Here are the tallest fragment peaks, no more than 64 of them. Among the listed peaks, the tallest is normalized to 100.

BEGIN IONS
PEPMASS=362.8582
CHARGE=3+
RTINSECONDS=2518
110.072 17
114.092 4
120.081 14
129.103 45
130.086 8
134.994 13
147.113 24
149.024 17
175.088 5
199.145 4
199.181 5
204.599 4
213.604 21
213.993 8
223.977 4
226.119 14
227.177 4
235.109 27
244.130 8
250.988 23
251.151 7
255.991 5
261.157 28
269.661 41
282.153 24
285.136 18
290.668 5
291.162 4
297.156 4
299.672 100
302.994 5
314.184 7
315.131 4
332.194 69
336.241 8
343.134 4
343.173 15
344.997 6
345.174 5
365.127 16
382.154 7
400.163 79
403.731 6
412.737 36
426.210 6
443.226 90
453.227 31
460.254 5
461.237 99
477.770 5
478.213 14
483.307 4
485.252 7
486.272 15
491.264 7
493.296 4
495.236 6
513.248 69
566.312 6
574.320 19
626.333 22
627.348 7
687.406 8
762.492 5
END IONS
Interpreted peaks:
mz,ion
147.113,y(1)
261.157,y(2)
332.194,y(3)
461.237,y(4)
574.320,y(5)
687.406,y(6)
412.737,y(7) 2+
486.272,y(8) 2+
400.163,b(3)
513.248,b(4)
626.333,b(5)
129.103,y(1)-H2O
130.086,y(1)-NH3
244.130,y(2)-NH3
314.184,y(3)-H2O
443.226,y(4)-H2O
382.154,b(3)-H2O
495.236,b(4)-H2O
235.109,a(2)
485.252,a(4)
199.181,internal-LI-CO
227.177,internal-LI
251.151,internal-HL
285.136,internal-FH
315.131,internal-Q[Deamidated]AN
110.072,imm H
120.081,imm F
Candidates:
1. DFHLIQ[Deamidated]ANK, 99%
Formula: C49H75N13O15 | Calculated monoisotopic mass: 1085.5506 Da | Mass error: +2.0 ppm | Cleavages seen: 8 of 8 | Protein match: Mesoderm induction early response protein 1 (MIER1, Q8N108) | Location: 306-314 | Protein's organism: Homo sapiens | Measured neutral mass: 1085.553 Da | Order not shown by the fragments: none

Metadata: The material is from Homo sapiens. The digesting enzyme was trypsin. Fragmentation mode: HCD.